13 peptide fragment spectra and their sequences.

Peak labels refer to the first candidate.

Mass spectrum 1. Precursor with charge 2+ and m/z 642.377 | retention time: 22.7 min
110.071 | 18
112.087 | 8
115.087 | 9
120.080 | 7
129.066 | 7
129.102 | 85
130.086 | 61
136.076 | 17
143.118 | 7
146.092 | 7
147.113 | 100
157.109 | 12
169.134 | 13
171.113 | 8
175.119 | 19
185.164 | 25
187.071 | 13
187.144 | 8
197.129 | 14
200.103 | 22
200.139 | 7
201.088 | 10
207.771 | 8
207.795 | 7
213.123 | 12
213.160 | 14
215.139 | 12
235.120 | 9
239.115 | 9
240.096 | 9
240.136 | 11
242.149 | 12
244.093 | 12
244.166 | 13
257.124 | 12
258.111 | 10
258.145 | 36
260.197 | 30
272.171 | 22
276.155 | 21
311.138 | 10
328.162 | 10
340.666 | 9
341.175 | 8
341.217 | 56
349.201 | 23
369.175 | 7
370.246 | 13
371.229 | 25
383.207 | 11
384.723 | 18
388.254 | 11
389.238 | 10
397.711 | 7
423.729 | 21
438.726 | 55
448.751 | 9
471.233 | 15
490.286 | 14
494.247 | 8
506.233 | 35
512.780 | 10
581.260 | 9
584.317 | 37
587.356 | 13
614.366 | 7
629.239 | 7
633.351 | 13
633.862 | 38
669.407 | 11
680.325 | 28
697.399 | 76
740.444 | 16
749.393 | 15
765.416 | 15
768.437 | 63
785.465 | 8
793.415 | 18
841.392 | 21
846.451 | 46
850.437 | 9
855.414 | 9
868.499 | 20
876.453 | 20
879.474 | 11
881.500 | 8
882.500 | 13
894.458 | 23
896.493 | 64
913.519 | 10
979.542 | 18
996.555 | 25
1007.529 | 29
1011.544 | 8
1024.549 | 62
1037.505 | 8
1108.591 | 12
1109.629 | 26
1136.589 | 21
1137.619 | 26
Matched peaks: immonium R-NH3 (112.087), y(1)-H2O (129.102), y(1)-NH3 (130.086), y(1) (147.113), y(2) (260.197), internal AQQ (328.162), b(6)++ (349.201), y(3)-H2O (370.246), y(3)-NH3 (371.229), b(7)++ (384.723), y(3) (388.254), b(8)++ (448.751), b(4) (471.233), b(9)++ (512.780), b(5) (584.317), y(5) (587.356), precursor-NH3++ (633.862), a(6) (669.407), b(6) (697.399), a(7) (740.444), b(7) (768.437), a(8) (868.499), b(8)-NH3 (879.474), b(8) (896.493), a(9) (996.555), b(9)-NH3 (1007.529), b(9) (1024.549), y(10)-H2O (1109.629), b(10) (1137.619)
Best hit: RANELLAQQLK
Chance of being right: 0.99
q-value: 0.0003

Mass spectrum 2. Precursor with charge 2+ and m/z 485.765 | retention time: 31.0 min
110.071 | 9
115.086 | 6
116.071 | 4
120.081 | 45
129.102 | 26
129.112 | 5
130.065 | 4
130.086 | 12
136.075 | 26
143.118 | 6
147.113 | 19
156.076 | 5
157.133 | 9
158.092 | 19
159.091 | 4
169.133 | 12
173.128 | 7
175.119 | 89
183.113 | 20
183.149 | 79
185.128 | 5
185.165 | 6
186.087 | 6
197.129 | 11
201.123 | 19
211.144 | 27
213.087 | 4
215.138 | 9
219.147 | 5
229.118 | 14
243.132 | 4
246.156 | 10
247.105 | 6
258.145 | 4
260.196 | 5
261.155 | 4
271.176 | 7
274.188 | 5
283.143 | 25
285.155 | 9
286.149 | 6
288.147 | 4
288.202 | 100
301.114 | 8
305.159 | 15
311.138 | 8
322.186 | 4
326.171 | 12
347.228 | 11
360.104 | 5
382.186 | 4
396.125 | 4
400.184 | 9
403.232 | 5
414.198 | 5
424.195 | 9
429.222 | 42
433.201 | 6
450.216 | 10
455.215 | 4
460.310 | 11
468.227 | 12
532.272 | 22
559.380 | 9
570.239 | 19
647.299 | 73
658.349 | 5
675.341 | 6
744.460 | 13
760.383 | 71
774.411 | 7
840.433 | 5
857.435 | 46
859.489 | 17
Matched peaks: y(1)-NH3 (158.092), y(1) (175.119), a(2) (183.149), internal LD-CO (201.123), b(2) (211.144), internal LD (229.118), y(2)-NH3 (271.176), y(2) (288.202), internal PLD (326.171), internal DED (360.104), y(3) (403.232), y(7)++ (429.222), internal PLDE (455.215), y(4) (532.272), internal PLDED (570.239), y(5) (647.299), y(6) (760.383), y(7) (857.435)
Best hit: IPLDEDLR
Chance of being right: 0.99
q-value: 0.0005

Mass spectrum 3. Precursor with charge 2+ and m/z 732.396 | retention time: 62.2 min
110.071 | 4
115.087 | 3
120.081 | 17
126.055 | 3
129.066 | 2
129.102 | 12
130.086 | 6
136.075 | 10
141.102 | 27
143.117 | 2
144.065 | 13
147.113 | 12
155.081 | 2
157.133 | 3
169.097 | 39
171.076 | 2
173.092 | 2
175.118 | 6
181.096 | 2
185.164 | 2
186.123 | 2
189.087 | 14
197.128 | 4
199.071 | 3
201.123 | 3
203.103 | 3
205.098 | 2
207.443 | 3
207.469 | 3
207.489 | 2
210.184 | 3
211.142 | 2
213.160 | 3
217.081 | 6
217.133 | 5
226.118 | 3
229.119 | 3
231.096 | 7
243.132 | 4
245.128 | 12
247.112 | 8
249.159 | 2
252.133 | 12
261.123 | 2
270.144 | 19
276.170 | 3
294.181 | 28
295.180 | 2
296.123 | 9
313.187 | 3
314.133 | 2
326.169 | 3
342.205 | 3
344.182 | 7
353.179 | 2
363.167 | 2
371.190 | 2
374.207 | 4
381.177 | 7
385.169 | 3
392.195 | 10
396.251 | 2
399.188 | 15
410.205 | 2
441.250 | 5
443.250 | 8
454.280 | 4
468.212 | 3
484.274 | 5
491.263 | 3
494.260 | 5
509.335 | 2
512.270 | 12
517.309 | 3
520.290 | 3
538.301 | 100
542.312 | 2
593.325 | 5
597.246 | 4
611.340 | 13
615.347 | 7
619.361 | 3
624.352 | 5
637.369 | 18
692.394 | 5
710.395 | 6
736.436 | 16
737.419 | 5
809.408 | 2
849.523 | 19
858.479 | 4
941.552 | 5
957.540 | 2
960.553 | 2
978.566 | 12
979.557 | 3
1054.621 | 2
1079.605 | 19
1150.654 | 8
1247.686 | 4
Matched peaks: immonium F (120.081), y(1)-H2O (129.102), y(1)-NH3 (130.086), internal PA-CO (141.102), y(1) (147.113), internal AT-H2O (155.081), internal PA (169.097), internal AT (173.092), internal LV-CO (185.164), a(2) (189.087), internal VP (197.128), b(2)-H2O (199.071), internal TE-CO (203.103), internal LV (213.160), b(2) (217.081), internal PF-CO (217.133), internal TE (231.096), internal EL (243.132), internal PF (245.128), internal TPA-H2O (252.133), internal TPA (270.144), y(2)-H2O (276.170), y(2) (294.181), b(3)-H2O (296.123), b(3) (314.133), internal TEL-H2O (326.169), internal TEL (344.182), internal TPAT (371.190), b(4) (385.169), internal PFF (392.195), internal PATE (399.188), y(3) (441.250), internal TELV (443.250), b(5)-H2O (468.212), internal VPFF (491.263), internal PATEL (512.270), y(4)-H2O (520.290), y(4) (538.301), b(6)-H2O (597.246), internal PATELV (611.340), y(11)-H2O++ (615.347), y(11)++ (624.352), y(5) (637.369), y(6) (736.436), b(8)-H2O (809.408), y(7) (849.523), y(8)-H2O (960.553), y(8) (978.566), y(9) (1079.605), y(10) (1150.654), y(11) (1247.686)
Best hit: DTPATELVVPFFK
Chance of being right: 0.99
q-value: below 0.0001

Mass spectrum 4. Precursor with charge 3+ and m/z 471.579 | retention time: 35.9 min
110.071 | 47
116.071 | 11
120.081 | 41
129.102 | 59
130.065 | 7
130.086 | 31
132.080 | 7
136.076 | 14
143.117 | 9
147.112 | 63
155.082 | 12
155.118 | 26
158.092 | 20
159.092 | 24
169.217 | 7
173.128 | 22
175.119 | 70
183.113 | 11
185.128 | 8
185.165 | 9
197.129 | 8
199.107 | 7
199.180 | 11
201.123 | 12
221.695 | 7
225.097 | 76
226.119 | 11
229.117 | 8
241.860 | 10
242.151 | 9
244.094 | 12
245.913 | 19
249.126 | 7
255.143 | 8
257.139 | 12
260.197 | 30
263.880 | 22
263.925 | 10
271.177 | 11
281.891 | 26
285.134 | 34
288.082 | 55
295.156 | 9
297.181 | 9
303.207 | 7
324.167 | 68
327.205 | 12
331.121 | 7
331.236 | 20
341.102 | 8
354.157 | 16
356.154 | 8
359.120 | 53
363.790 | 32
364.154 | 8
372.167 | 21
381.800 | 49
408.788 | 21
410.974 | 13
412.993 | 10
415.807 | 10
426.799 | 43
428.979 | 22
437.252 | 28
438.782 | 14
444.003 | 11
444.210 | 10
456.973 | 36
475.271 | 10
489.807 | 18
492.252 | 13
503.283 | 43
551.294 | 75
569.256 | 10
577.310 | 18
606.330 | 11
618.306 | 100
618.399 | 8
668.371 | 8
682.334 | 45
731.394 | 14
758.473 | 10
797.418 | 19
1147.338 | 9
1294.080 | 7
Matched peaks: immonium H (110.071), y(1)-H2O (129.102), y(1)-NH3 (130.086), y(1) (147.112), b(2) (225.097), internal GDA (244.094), y(2) (260.197), internal DGD (288.082), b(3) (324.167), internal VIN (327.205), y(3) (331.236), internal DGDA (359.120), b(4) (437.252), y(5) (503.283), b(5) (551.294), y(6) (618.306), b(6) (682.334), y(7) (731.394)
Best hit: SHVINMLDGDALK
Chance of being right: 0.99
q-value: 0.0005

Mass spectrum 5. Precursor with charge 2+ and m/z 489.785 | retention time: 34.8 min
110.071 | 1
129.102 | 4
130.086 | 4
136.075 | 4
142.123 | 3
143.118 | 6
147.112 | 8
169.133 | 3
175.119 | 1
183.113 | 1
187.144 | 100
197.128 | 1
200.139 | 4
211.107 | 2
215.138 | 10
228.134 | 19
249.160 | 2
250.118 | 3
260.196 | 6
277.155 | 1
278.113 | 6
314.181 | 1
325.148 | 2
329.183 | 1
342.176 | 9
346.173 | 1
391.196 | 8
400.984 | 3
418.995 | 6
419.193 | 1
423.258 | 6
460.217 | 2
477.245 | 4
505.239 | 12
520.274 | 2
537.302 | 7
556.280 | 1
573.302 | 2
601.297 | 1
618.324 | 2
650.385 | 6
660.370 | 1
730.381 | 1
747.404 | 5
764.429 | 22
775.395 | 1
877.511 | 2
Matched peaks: y(1)-H2O (129.102), y(1)-NH3 (130.086), immonium Y (136.075), y(1) (147.112), a(2) (187.144), b(2)-H2O (197.128), internal LN-CO (200.139), b(2) (215.138), internal LN (228.134), internal YI-CO (249.160), internal NY-CO (250.118), y(2) (260.196), internal YI (277.155), internal NY (278.113), b(3) (329.183), internal NLN (342.176), internal LNY (391.196), y(3) (423.258), internal NLNY (505.239), y(4)-NH3 (520.274), y(4) (537.302), y(5) (650.385), y(6)-NH3 (747.404), y(6) (764.429), y(7) (877.511)
Best hit: TLNLNYIK
Chance of being right: 0.99
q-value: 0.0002

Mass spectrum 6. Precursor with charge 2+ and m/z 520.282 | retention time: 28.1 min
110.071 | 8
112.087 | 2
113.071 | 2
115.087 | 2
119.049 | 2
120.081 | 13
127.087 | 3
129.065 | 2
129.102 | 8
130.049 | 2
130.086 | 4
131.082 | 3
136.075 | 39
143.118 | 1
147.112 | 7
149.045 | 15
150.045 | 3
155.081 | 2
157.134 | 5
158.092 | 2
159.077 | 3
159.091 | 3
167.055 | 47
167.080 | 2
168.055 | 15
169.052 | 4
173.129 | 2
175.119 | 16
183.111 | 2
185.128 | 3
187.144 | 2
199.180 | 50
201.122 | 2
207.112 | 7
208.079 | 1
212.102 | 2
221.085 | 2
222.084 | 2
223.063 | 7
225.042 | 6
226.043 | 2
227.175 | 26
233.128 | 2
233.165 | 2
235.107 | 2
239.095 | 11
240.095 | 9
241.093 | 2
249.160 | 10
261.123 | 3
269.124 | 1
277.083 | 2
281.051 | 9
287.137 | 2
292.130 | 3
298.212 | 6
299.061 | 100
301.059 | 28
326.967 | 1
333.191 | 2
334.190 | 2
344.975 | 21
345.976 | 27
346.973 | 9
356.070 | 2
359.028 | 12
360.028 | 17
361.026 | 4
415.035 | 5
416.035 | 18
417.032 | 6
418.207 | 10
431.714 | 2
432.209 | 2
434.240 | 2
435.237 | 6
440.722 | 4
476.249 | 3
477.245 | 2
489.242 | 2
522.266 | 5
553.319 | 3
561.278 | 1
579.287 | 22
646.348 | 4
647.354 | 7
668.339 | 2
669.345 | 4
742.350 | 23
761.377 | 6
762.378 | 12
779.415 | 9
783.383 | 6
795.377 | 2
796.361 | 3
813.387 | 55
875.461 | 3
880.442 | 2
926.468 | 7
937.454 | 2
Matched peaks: immonium R-NH3 (112.087), immonium Y (136.075), y(1)-NH3 (158.092), y(1) (175.119), a(2) (199.180), b(2) (227.175), internal AYG (292.130), b(3) (298.212), y(3)-NH3 (418.207), y(3) (435.237), y(4) (522.266), y(5)-H2O (561.278), y(5) (579.287), y(6) (742.350), y(7)-H2O (795.377), y(7)-NH3 (796.361), y(7) (813.387), y(8) (926.468)
Best hit: LLAYGSPYR
Chance of being right: 0.99
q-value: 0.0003

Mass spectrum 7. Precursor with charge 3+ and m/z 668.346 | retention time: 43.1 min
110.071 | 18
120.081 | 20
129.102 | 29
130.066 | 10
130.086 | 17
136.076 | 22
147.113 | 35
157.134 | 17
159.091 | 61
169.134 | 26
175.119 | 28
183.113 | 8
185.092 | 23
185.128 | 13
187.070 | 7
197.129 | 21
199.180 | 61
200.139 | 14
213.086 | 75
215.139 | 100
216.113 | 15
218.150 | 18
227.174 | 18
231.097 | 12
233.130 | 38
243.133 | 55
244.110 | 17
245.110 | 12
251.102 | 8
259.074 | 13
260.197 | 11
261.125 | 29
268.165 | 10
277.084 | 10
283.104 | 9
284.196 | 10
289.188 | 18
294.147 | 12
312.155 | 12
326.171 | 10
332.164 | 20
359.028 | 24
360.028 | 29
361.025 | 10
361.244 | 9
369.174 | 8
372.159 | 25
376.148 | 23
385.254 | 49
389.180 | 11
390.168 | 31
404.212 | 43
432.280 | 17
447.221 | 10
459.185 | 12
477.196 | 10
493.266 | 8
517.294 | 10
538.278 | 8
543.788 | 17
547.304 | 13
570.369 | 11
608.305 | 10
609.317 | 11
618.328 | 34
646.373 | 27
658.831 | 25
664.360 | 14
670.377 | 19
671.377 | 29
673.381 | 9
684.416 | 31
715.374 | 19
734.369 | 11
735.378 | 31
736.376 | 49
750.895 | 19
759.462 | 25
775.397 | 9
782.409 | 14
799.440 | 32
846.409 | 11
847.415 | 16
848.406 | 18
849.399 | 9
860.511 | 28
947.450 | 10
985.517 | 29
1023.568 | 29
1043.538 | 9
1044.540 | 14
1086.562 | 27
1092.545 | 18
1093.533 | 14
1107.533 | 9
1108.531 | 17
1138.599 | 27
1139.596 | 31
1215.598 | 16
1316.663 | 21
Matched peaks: immonium W (159.091), y(1) (175.119), a(2) (215.139), b(2) (243.133), b(3)-CH4SO (326.171), internal M[+15.9949]LA (332.164), b(3)-H2O (372.159), y(3) (385.254), b(3) (390.168), y(8)++ (493.266), y(9)++ (543.788), y(5) (570.369), y(10)++ (608.305), y(11)++ (658.831), y(6) (684.416), y(12)++ (715.374), y(13)++ (750.895), y(7)-NH3 (782.409), y(7) (799.440), b(15)-H2O++ (849.399), y(8) (985.517), y(9) (1086.562), y(10) (1215.598), y(11) (1316.663)
Best hit: LEM[+15.9949]LALTETWDNGKPIR
Chance of being right: 0.99
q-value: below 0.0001

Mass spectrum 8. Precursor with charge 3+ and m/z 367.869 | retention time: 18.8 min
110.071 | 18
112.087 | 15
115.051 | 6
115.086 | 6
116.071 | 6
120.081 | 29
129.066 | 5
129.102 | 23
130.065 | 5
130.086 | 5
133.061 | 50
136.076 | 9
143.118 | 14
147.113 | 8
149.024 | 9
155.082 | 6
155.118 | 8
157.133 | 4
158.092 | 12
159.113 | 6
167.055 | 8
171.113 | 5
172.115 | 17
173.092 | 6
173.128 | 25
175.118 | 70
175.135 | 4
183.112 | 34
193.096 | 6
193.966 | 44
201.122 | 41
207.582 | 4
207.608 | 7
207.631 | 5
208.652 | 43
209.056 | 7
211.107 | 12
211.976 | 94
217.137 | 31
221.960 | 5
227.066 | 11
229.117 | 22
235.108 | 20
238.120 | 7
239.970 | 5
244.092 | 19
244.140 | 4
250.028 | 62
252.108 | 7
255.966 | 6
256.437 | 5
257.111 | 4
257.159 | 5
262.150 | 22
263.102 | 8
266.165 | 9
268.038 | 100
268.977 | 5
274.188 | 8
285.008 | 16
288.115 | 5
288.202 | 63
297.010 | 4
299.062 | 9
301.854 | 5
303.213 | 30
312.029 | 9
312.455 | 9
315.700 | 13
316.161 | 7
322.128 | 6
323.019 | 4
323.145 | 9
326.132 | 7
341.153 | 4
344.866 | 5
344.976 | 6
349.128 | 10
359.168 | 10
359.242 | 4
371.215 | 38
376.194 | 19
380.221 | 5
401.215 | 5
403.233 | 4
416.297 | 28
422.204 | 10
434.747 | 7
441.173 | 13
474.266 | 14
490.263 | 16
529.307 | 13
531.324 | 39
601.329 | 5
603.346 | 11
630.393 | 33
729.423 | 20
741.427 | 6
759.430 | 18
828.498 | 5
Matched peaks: immonium R-NH3 (112.087), y(1)-NH3 (158.092), y(1) (175.118), y(3)++ (208.652), b(2)-NH3 (227.066), b(2) (244.092), y(4)-H2O++ (257.159), y(4)++ (266.165), y(2) (303.213), y(5)++ (315.700), b(3)-NH3 (326.132), y(6)-H2O++ (371.215), y(6)++ (380.221), y(3) (416.297), y(4) (531.324), y(5) (630.393), y(6)-H2O (741.427), y(6) (759.430)
Best hit: DQVEVDLKR
Chance of being right: 0.99
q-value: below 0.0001

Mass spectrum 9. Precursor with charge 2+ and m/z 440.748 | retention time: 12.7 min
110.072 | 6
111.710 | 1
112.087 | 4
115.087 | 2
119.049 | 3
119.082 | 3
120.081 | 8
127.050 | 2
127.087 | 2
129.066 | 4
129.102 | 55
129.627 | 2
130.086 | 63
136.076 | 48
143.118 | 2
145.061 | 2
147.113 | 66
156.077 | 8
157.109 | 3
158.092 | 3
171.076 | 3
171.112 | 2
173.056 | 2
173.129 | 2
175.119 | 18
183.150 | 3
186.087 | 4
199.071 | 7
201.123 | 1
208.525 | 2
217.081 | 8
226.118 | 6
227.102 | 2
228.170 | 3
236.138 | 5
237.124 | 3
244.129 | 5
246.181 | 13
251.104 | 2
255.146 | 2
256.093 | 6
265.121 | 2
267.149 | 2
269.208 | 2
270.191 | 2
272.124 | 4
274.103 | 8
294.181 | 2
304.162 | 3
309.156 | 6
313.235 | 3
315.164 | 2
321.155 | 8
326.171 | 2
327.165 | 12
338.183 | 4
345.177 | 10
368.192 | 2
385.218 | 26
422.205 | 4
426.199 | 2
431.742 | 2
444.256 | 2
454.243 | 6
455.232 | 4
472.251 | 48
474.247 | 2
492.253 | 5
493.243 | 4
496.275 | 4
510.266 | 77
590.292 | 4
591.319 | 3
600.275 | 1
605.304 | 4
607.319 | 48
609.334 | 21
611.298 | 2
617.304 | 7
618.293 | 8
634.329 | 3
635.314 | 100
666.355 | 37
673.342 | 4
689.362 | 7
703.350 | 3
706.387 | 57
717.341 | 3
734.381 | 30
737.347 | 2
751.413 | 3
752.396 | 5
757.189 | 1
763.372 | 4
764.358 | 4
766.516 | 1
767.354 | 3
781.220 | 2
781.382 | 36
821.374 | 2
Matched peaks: immonium R-NH3 (112.087), y(1)-H2O (129.102), y(1)-NH3 (130.086), immonium Y (136.076), y(1) (147.113), y(2)-H2O (228.170), y(2) (246.181), internal SY (251.104), b(2) (270.191), b(5)-H2O++ (309.156), b(3)-NH3 (368.192), b(3) (385.218), precursor-H2O++ (431.742), a(4) (444.256), b(4)-H2O (454.243), b(4) (472.251), y(4) (496.275), a(5) (607.319), y(5) (611.298), b(5)-H2O (617.304), b(5) (635.314), a(6) (706.387), b(6) (734.381)
Best hit: RLDSYVK
Chance of being right: 0.98
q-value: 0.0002

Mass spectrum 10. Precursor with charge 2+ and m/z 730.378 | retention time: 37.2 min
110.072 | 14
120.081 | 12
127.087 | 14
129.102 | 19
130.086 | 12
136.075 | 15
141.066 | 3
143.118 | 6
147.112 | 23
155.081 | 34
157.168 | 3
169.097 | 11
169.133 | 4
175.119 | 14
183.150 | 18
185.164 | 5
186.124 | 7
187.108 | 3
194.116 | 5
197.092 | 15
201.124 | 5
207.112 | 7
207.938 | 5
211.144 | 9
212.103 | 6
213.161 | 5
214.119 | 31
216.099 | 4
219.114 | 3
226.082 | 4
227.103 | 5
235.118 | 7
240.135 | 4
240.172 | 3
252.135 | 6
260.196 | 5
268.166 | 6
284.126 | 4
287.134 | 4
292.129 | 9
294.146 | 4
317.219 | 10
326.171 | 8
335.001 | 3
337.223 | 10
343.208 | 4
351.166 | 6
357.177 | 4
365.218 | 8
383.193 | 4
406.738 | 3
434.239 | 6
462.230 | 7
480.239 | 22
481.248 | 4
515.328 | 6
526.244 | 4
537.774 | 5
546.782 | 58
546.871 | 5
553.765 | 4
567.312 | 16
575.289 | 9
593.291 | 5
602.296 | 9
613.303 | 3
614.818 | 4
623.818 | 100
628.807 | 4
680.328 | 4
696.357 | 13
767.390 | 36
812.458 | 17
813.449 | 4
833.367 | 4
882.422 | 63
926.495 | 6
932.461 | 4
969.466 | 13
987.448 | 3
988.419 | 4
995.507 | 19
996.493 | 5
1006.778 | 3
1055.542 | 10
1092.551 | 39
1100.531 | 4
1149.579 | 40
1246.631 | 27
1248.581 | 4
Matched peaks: internal PG-CO (127.087), y(1)-H2O (129.102), y(1)-NH3 (130.086), immonium Y (136.075), y(1) (147.112), internal PG (155.081), internal PL-CO (183.150), a(2) (186.124), b(2)-NH3 (197.092), internal PL (211.144), internal NP (212.103), b(2) (214.119), internal PGP (252.135), y(2) (260.196), internal GPL (268.166), b(3)-NH3 (294.146), y(3) (317.219), internal PLD (326.171), b(4)-NH3 (351.166), internal PGPL (365.218), internal GPLD (383.193), y(10)-H2O++ (537.774), y(10)++ (546.782), y(5) (567.312), y(11)++ (575.289), y(12)-H2O++ (614.818), y(12)++ (623.818), y(6) (696.357), y(7) (767.390), y(8) (882.422), y(9) (995.507), y(10) (1092.551), y(11) (1149.579), y(12) (1246.631)
Best hit: VNPGPLDAESYGIK
Chance of being right: 0.99
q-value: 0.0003

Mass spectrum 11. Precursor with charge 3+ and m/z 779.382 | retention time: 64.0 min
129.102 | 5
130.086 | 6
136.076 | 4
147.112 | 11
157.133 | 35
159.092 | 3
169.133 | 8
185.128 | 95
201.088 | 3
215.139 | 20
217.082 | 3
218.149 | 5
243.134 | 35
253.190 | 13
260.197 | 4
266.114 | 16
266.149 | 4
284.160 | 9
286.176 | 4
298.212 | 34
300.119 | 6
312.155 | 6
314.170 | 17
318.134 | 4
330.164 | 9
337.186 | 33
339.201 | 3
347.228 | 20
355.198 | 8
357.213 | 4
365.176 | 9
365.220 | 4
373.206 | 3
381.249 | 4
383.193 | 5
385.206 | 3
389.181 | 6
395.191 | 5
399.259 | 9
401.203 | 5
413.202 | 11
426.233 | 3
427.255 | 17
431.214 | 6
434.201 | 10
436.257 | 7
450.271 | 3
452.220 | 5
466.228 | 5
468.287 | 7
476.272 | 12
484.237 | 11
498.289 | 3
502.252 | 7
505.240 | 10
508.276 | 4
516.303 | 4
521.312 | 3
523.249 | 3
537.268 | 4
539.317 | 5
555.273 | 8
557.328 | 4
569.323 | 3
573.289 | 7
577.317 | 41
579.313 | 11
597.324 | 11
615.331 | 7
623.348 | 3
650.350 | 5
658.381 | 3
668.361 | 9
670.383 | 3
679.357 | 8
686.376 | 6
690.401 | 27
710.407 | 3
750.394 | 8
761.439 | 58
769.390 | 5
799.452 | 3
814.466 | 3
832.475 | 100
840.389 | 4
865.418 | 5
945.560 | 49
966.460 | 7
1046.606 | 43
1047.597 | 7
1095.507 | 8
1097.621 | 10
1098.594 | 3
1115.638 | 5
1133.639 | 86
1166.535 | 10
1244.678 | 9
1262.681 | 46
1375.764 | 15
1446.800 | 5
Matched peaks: y(1)-H2O (129.102), y(1)-NH3 (130.086), immonium Y (136.076), y(1) (147.112), immonium W (159.092), y(2) (218.149), b(3) (266.114), a(4) (337.186), b(4) (365.176), y(3) (365.220), b(5)-H2O (434.201), y(4) (436.257), b(5) (452.220), b(6)-H2O (505.240), b(6) (523.249), y(6) (679.357), y(7) (750.394), b(9)-H2O (840.389), y(8) (865.418), y(9) (966.460), y(10) (1095.507), y(11) (1166.535)
Best hit: [-17.0265]-QGPVSAYTAAQLAETDAGWAFAK
Chance of being right: 0.90
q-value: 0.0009

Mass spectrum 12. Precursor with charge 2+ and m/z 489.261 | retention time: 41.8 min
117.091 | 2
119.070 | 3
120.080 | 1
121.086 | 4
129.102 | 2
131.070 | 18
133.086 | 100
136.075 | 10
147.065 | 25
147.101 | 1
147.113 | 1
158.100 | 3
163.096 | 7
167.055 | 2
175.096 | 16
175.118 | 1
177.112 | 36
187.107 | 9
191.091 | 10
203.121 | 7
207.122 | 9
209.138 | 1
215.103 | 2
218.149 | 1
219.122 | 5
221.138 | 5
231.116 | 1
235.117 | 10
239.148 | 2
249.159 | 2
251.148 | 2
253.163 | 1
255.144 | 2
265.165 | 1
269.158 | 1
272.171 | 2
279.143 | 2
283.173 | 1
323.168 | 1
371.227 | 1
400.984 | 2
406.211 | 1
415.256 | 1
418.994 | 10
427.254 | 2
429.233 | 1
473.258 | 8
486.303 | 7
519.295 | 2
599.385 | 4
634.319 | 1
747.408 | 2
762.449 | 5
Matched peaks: y(1)-H2O (129.102), y(1) (147.113), a(2) (203.121), y(2) (218.149), b(2) (231.116), y(4) (406.211), y(5) (519.295), y(6) (634.319), y(7) (747.408)
Best hit: MVIDLGMAK
Chance of being right: 0.90
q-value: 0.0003

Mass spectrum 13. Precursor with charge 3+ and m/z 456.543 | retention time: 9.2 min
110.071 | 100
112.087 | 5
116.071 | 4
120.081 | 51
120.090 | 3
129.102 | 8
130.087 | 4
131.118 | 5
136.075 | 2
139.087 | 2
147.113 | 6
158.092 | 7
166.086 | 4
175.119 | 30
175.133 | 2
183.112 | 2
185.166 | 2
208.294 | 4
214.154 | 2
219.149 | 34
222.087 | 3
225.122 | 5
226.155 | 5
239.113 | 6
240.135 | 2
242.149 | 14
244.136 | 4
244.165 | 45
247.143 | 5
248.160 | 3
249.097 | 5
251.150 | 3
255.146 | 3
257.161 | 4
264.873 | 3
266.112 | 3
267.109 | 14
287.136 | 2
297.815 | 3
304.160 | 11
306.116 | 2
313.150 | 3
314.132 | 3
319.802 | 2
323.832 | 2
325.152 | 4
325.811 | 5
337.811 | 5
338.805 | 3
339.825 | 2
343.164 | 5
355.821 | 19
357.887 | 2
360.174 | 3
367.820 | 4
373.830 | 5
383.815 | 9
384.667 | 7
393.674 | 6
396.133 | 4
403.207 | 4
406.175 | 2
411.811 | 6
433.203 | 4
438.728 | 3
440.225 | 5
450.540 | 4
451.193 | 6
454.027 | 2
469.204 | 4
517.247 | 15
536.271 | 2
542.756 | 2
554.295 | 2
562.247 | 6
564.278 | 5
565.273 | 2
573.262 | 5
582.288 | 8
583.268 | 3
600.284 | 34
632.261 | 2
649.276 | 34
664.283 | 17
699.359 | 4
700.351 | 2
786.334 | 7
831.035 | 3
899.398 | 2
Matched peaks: immonium H (110.071), immonium R-NH3 (112.087), y(1)-NH3 (158.092), y(1) (175.119), a(2) (239.113), b(2)-H2O (249.097), b(2) (267.109), y(2)-NH3 (287.136), y(2) (304.160), b(6)++ (360.174), y(6)-H2O++ (384.667), y(6)++ (393.674), y(3) (433.203), precursor-H2O+++ (450.540), b(4)-H2O (451.193), b(4) (469.204), a(5) (554.295), y(4) (562.247), b(5)-H2O (564.278), b(5) (582.288), y(5) (649.276), y(6) (786.334)
Best hit: HETTLHSEEER
Chance of being right: 0.99
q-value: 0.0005

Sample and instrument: The peptides result from digestion with trypsin. MS instrument: Q Exactive | fragmentation: HCD.